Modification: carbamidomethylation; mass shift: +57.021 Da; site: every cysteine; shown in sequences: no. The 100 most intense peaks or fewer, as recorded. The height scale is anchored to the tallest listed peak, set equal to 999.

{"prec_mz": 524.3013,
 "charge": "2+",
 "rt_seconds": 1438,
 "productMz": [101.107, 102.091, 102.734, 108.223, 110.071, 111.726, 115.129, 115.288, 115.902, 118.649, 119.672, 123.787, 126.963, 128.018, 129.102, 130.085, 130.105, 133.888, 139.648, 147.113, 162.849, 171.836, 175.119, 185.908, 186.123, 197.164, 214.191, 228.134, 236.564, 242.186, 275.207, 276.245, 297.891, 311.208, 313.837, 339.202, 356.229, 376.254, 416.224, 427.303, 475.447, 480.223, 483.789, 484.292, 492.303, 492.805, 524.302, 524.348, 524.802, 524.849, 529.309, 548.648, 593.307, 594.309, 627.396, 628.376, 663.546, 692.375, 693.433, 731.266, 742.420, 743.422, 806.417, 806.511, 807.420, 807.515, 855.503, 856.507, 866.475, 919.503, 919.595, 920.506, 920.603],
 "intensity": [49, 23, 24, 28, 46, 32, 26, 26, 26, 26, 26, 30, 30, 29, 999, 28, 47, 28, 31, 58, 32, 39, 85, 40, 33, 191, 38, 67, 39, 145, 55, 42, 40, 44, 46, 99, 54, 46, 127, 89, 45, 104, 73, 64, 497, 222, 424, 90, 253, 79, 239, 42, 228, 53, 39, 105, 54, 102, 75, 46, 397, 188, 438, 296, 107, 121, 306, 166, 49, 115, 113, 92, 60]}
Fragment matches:
y(1): 175.119
y(4): 480.223
y(5): 593.307
y(6): 692.375
y(7): 806.417
y(8): 919.503
b(2): 242.186
b(3): 356.229
y(4)-CH4SO: 416.224
y(5)-CH4SO: 529.309
y(6)-CH4SO: 628.376
y(7)-CH4SO: 742.420
y(8)-CH4SO: 855.503
b(3)-NH3: 339.202
a(1): 101.107
a(2): 214.191
parent-CH4SO++: 492.303
parent++: 524.302
parent-CH4SO++ 13C: 492.805
parent++ 13C: 524.802
y(5) 13C: 594.309
y(7)-CH4SO 13C: 743.422
y(7) 13C: 807.420
y(8)-CH4SO 13C: 856.507
y(8) 13C: 920.506
Proposed sequence: KLNVIGTM(ox)R
Confidence in the match: confident
Alternative assignments: n/a
Mods: oxidation on M8
Explained intensity: 56%
Bonds covered: 6 of 8
Source protein: DUF1697 domain-containing protein (Fjoh_2933, A5FFR8)
Residues: 157-165
Organism: Flavobacterium johnsoniae
Precursor neutral mass: 1046.588 Da
Further peaks fit a co-eluting peptide: KILFVATKK, charge 2, m/z 524.35; its peaks: y(1) 147.113, y(2) 275.207, y(3) 376.254, y(6) 693.433, y(7) 806.511, y(8) 919.595

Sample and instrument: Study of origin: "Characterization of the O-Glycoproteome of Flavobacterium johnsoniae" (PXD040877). This sample is of Flavobacterium johnsoniae UW101 origin. Sample details: strain: UW101; extract: SDS-PAGE gel bands, trypsin digest. Enzyme used for proteolysis: trypsin. The mass spectrometer was Orbitrap Fusion Lumos.